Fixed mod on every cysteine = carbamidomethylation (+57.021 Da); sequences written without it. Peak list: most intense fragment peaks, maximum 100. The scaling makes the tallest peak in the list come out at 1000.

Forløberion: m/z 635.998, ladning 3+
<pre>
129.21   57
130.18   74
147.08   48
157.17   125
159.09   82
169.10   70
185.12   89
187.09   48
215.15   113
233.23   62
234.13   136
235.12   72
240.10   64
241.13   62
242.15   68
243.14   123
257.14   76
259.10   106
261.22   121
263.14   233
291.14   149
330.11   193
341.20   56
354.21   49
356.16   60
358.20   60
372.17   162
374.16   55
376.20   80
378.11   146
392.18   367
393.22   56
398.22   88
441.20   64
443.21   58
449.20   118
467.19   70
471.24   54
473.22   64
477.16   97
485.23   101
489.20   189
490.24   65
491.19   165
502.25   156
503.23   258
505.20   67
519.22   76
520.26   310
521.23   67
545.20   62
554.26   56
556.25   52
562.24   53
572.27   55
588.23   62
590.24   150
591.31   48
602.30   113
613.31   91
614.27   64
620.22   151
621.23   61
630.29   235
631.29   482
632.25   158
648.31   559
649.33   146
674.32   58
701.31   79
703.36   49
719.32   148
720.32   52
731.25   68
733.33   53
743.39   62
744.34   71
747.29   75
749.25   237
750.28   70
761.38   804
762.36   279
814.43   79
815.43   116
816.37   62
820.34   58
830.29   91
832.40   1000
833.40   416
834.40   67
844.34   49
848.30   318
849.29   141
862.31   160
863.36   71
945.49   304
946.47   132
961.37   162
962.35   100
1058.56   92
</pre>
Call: VDDFLEELLAIQQTGSK
Probability correct: 99%
Runners-up: n/a
Formula: C84H136N20O30
Calculated mass: 1904.9731 Da
Share of listed intensity explained: 62%
Bond coverage: 15 of 16
Protein match: DNA recombination-mediator protein A (Tery_2745, Q110Z5)
Taxon: Trichodesmium erythraeum
Precursor neutral mass: 1904.972 Da
Fragment ions: {"y1": 147.08, "a2": 187.09, "b2": 215.15, "y2": 234.13, "y3": 291.14, "b3": 330.11, "y4-H2O": 374.16, "y4": 392.18, "y4+i": 393.22, "a4": 449.20, "y9^2": 473.22, "b4": 477.16, "y5-H2O": 502.25, "y5-NH3": 503.23, "y5": 520.26, "y5+i": 521.23, "b5-H2O": 572.27, "b5": 590.24, "b5+i": 591.31, "y6-NH3": 631.29, "y6-NH3+i": 632.25, "y6": 648.31, "y6+i": 649.33, "b6-H2O": 701.31, "b6": 719.32, "b6+i": 720.32, "y7-H2O": 743.39, "y7-NH3": 744.34, "y7": 761.38, "y7+i": 762.36, "y8-H2O": 814.43, "y8-NH3": 815.43, "y8-NH3+i": 816.37, "b7-H2O": 830.29, "y8": 832.40, "y8+i": 833.40, "b7": 848.30, "b7+i": 849.29, "y9": 945.49, "y9+i": 946.47, "b8": 961.37, "b8+i": 962.35, "y10": 1058.56}

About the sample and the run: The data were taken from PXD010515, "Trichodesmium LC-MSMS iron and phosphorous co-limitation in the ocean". The sample under study is from Trichodesmium erythraeum IMS101. Experimental condition: strain: IMS101. Digested with trypsin. Instrument used: Orbitrap Fusion. Fragment tolerance: 0.5 m/z.